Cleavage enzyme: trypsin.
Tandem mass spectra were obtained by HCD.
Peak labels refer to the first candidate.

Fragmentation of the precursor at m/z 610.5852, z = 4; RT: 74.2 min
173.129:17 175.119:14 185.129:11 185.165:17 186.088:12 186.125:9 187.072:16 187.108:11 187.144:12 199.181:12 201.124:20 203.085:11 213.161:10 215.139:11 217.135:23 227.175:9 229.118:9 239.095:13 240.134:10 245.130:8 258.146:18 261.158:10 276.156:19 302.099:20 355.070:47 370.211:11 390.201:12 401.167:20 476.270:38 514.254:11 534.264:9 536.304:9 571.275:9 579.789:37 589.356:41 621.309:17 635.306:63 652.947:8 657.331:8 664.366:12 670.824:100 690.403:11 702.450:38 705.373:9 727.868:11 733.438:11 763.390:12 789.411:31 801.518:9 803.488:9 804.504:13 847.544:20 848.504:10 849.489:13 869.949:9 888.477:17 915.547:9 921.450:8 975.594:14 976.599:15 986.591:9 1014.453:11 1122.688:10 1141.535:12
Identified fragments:
mz,ion
276.156,y2 +EK
476.270,y4 +SI
589.356,y5 +I
702.450,y6 +L
801.518,y7 +V
915.547,y8 +N
986.591,y9 +A
185.129,b2 +LA
705.373,b6
921.450,b8 +DT
1141.535,b10 +YG
571.275,b10++
635.306,b11++ +Q
670.824,b12++ +A
258.146,y2-H2O
370.211,GQAL internal
Rank 1: LAVHFHDTYGQALANVLISIEK
Assignment confidence: very high
PTMs: none
Chemical formula: C112H175N29O32
Error: +6.5 ppm
Share of listed intensity explained: 37%
Bonds covered: 13 of 21